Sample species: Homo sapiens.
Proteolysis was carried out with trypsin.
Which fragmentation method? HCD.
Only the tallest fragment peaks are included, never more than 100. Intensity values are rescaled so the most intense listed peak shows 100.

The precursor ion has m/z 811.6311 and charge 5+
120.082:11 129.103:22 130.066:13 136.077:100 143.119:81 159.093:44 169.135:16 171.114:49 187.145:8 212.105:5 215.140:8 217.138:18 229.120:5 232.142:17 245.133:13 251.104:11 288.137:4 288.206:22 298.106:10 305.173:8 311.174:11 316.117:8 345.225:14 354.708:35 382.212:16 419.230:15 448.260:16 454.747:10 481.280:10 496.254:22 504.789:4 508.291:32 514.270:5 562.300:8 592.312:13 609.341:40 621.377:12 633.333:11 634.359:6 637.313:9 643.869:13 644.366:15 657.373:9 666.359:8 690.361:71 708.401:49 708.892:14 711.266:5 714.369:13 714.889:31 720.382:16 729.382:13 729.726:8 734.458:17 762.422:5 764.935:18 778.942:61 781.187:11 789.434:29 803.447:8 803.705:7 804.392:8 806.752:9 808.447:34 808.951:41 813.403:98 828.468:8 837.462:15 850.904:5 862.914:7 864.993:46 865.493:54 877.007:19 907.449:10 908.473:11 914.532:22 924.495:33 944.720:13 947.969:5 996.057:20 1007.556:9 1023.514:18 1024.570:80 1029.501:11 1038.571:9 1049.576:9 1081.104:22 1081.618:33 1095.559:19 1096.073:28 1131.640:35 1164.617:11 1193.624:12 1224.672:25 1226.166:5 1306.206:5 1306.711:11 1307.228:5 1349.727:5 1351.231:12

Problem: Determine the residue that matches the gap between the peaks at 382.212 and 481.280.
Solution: Gap 99.068: valine (V), residue mass 99.068.

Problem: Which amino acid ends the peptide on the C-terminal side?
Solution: K, lysine.

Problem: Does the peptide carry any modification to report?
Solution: No, none.

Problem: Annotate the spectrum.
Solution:
y_4 448.260
y_5 562.300
y_6 633.333
y_7 690.361
y_8 789.434
y_13++ 643.869
y_14++ 708.401
y_15++ 764.935
y_16++ 808.447
y_17++ 864.993
y_18++ 914.532
y_19++ 996.057
y_20++ 1024.570
y_21++ 1081.104
y_22++ 1131.640
y_23++ 1224.672
y_24++ 1306.206
y_25++ 1349.727
b_2 171.114
b_4 382.212
b_5 481.280
b_7 666.359
b_10 1007.556
b_12 1193.624
y_1-H2O 129.103
b_8-NH3 762.422
a_2 143.119
int(TL-CO) 187.145
int(PN) 212.105
int(TL) 215.140
int(VE) 229.120
int(YS) 251.104
int(WT) 288.137
int(EAD-H2O) 298.106
int(VPN) 311.174
int(EAD) 316.117
int(PNVAN) 496.254
int(PNVANL) 609.341
immonium F 120.082
immonium Y 136.077
immonium W 159.093
y_13++ iso1 644.366
y_16++ iso1 808.951
y_17++ iso1 865.493
y_24++ iso1 1306.711

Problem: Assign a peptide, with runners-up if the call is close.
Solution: AVPNVANLVEADYSYWTLGYVISLEGAQKLVGANPFGK (confidence 99%)

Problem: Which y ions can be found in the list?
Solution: y4, y5, y6, y7, y8, y13, y14, y15, y16, y17, y18, y19, y20, y21, y22, y23, y24 and y25.